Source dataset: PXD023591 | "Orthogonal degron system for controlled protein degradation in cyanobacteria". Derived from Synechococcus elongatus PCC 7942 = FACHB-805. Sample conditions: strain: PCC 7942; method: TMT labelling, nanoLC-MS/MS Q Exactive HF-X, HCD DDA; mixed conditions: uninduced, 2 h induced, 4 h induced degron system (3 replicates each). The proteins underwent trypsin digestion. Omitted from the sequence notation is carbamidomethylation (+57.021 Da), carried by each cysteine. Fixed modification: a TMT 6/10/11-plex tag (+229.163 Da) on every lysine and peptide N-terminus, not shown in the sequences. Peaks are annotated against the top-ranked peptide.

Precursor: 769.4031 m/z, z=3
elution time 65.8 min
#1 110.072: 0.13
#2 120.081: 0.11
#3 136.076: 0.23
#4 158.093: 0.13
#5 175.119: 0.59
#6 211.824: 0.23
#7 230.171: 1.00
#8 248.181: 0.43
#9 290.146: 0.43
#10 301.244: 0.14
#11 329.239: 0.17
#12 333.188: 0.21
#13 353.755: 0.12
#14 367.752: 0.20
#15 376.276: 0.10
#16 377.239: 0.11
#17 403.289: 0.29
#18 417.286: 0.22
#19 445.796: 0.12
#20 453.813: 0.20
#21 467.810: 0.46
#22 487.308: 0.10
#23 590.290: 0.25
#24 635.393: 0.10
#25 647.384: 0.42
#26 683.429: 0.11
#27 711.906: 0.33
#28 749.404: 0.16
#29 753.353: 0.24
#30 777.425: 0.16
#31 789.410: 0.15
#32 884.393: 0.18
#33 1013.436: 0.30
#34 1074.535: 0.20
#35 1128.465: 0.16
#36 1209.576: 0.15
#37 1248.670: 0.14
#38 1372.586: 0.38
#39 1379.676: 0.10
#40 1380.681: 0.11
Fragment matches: 175.12 is y1, 333.19 is y3, 590.29 is y6, 753.35 is y7, 884.39 is y8, 1013.44 is y9, 1128.47 is y10, 1372.59 is y12, 377.24 is b1, 367.75 is b2++, 417.29 is b3++, 467.81 is b4++, 647.38 is b7++, 711.91 is b8++, 777.43 is b9++, 158.09 is y1-NH3, 120.08 is imm F, 136.08 is imm Y, 230.17 is whole tag
Proposed peptide: FKVTPFDEMYGAEASR (0.99)
Mods: only the fixed ones; Calculated mass: 2305.1818 Da; Cleavages seen: 11 of 15; Order not fixed by the main ion series: P5-F6, G11-E13, A14-S15